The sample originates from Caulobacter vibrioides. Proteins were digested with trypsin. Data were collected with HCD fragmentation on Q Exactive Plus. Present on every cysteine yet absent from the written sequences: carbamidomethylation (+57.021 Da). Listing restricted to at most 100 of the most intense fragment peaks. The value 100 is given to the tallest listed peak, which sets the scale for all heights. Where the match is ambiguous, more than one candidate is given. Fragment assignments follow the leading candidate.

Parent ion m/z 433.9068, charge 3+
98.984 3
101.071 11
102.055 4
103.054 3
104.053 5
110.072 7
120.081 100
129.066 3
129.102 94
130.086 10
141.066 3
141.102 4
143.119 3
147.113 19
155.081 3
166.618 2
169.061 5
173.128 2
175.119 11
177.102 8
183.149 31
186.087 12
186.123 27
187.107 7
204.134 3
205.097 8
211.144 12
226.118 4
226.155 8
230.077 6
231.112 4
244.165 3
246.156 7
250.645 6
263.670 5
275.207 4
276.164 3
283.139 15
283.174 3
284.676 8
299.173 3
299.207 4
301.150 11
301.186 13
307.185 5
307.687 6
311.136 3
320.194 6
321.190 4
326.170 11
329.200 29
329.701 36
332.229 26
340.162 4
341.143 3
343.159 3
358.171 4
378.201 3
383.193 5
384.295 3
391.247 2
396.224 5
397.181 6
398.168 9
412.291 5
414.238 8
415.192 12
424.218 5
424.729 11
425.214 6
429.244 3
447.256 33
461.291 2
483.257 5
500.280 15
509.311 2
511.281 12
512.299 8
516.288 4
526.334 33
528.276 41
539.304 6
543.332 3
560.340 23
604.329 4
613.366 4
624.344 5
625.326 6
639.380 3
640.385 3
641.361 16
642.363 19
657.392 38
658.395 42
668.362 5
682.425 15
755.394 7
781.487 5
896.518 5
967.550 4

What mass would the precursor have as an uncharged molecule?
Result 1298.699 Da; calc: (m/z − 1.00728) × 3.

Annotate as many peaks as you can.
y1 +K at 147.11; y2 +P at 244.17; y3 +G at 301.19; y5 +PK at 526.33; y5^2 at 263.67; y7 +GV at 682.43; y8 +V at 781.49; y8^2 at 391.25; y9 +D at 896.52; y10 +A at 967.55; b2 +FG at 205.10; y1-H2O at 129.10; y1-NH3 at 130.09; y2-H2O at 226.16; y3-H2O at 283.17; y5-NH3 at 509.31; y11-H2O^2 at 539.30; a2 at 177.10; int(ADVG) at 343.16; imm Q at 101.07; imm F at 120.08

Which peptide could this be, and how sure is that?
FGQADVGVPKGPK (near certain, 99%)